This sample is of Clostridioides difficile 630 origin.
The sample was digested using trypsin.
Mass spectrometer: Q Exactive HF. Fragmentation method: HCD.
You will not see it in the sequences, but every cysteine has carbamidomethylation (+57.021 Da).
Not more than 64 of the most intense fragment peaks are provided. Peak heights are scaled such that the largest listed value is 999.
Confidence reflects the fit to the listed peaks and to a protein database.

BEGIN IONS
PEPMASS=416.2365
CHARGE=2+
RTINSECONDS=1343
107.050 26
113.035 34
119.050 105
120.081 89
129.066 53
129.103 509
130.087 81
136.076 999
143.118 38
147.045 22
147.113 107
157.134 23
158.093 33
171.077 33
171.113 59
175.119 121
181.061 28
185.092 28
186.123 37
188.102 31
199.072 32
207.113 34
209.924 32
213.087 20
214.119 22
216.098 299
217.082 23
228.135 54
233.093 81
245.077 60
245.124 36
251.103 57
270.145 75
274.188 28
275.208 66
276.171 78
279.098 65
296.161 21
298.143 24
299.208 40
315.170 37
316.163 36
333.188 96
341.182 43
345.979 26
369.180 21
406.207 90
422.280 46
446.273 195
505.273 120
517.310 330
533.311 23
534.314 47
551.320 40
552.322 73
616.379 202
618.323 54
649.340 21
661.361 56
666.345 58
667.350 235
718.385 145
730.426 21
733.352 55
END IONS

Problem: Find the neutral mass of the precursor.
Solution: Applying (m/z − 1.00728) × 2 yields 830.458 Da.

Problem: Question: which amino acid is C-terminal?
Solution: Arginine (R)

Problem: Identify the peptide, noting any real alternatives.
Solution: TNVAIASR, 0.99

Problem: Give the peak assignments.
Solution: y1-NH3+ = 158.093 | y1+ = 175.119 | a2+ = 188.102 | b2-NH3+ = 199.072 | b2+ = 216.098 | y2-NH3+ = 245.124 | b3-NH3+ = 298.143 | b3+ = 315.170 | y3-NH3+ = 316.163 | y3+ = 333.188 | b4-NH3+ = 369.180 | y4+ = 446.273 | y5+ = 517.310 | y6+ = 616.379 | y7+ = 730.426